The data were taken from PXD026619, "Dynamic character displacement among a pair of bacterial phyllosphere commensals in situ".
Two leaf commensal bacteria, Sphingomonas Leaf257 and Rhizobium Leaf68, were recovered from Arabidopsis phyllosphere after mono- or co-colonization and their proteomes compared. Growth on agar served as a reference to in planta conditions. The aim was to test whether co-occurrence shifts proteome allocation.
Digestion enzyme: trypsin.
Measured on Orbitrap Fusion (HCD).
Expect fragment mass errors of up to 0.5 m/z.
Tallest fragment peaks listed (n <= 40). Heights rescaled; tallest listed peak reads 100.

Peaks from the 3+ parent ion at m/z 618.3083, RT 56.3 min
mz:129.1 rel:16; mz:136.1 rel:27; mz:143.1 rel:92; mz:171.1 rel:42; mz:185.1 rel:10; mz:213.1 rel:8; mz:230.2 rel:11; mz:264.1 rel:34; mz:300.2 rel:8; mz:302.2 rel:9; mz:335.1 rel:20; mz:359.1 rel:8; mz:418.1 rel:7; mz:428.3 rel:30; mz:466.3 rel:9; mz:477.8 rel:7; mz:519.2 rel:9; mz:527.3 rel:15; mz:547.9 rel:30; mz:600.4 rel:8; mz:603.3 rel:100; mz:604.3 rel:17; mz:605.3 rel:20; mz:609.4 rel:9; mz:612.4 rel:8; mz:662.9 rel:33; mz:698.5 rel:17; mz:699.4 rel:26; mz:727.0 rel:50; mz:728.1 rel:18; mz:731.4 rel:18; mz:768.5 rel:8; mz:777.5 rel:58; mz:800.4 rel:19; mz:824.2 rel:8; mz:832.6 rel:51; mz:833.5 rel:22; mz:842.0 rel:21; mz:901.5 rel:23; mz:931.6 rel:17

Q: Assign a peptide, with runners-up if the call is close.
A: GLETGADDYVTKPFSPR
P(correct): 0.99

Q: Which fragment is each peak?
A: {"136.1": "Y immonium", "143.1": "a2+", "171.1": "b2+", "300.2": "b3+", "302.2": "y5++", "359.1": "y3+", "466.3": "y8++", "547.9": "y9++", "603.3": "y5+", "604.3": "y5+ 13C", "605.3": "y10++", "612.4": "p-H2O+++", "662.9": "y11++", "698.5": "y12++", "727.0": "y13++", "731.4": "y6+", "768.5": "y14-H2O++", "777.5": "y14++", "832.6": "y7+", "833.5": "y7+ 13C", "842.0": "y15++", "931.6": "y8+"}